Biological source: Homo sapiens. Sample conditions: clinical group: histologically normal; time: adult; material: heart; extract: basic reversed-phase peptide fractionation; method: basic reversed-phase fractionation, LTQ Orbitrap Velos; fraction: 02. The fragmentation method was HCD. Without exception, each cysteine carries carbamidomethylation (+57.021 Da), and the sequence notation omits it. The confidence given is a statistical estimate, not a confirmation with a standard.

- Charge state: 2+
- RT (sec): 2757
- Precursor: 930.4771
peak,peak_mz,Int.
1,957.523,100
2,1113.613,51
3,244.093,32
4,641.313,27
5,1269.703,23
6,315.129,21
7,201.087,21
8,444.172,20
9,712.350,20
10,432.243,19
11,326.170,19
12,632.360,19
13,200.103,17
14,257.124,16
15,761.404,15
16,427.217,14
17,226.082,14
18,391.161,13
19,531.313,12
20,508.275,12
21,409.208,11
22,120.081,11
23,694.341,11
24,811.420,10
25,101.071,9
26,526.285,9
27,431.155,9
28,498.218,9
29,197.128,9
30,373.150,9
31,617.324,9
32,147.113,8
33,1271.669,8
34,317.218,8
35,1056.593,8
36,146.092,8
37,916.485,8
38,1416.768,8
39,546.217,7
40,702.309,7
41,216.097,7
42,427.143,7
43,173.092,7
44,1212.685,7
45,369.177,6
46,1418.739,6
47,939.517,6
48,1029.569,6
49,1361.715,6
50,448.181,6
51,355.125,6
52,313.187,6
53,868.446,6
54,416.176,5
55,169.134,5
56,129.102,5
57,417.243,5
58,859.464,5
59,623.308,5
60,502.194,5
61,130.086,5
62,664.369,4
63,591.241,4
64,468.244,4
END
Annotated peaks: 147.11 = y_1 | 317.22 = y_3 | 432.24 = y_4 | 531.31 = y_5 | 632.36 = y_6 | 761.40 = y_7 | 957.52 = y_9 | 1056.59 = y_10 | 1113.61 = y_11 | 1212.69 = y_12 | 1269.70 = y_13 | 1416.77 = y_14 | 201.09 = b_2 | 315.13 = b_3 | 444.17 = b_4 | 591.24 = b_5 | 129.10 = y_1-H2O | 130.09 = y_1-NH3 | 939.52 = y_9-H2O | 427.14 = b_4-NH3 | 173.09 = a_2 | 416.18 = a_4 | 169.13 = internal VP-CO | 197.13 = internal VP | 216.10 = internal EN-CO | 226.08 = internal EN-H2O | 244.09 = internal EN | 313.19 = internal GVGV | 326.17 = internal PVE | 373.15 = internal NEF-H2O | 391.16 = internal NEF | 427.22 = internal PVET | 448.18 = internal NEFG | 526.29 = internal PVETV | 641.31 = internal PVETVD | 120.08 = immonium F
Best hit: AENEFGVGVPVETVDAVK
Est. probability: 99%
Mods: none | Calculated mass: 1858.9313 Da | Precursor mass error: +4.5 ppm | Bonds covered: 14 of 17 | Protein match: Titin (TTN, Q8WZ42) | Taxon: Homo sapiens | Order taken from the database: A1-E2, P10-V11, A16-V17